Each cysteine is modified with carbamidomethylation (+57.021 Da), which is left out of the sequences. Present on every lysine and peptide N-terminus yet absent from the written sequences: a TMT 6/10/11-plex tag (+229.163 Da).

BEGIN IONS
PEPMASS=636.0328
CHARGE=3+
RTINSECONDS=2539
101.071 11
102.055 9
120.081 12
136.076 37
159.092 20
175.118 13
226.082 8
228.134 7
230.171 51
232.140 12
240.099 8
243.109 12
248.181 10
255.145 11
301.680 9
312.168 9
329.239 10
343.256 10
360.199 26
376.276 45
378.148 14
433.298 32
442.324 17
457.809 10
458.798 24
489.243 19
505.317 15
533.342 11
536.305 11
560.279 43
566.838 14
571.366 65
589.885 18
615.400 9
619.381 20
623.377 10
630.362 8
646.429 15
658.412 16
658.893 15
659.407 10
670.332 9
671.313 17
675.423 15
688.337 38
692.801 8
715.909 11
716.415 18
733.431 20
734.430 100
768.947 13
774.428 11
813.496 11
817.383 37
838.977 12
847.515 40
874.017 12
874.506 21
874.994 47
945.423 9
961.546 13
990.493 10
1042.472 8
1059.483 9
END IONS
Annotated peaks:
230.171 cleaved tag
560.279 y10(2+)
458.798 b4(2+)
716.415 b9(2+) M+1
658.893 b8(2+)
566.838 b6(2+)
175.118 y1
120.081 Imm-F
774.428 y7
715.909 b9(2+)
255.145 y2-NH3
623.377 b7(2+)
990.493 y9
312.168 y3-NH3
102.055 Imm-E
630.362 parent-NH3(3+)
Interpretation: SKLESELANFGPR
Probability correct: 99%
Share of listed intensity explained: 22%; Residues the ladder does not order: S1-L3, S5-E6, F10-P12

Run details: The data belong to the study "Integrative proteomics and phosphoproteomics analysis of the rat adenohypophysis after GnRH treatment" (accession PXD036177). Organism(s): Rattus norvegicus. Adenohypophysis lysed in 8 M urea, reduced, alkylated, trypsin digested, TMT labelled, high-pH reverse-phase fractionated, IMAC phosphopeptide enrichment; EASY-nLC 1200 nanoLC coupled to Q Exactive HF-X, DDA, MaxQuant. Digestion protease: trypsin. Fragmentation mode: HCD.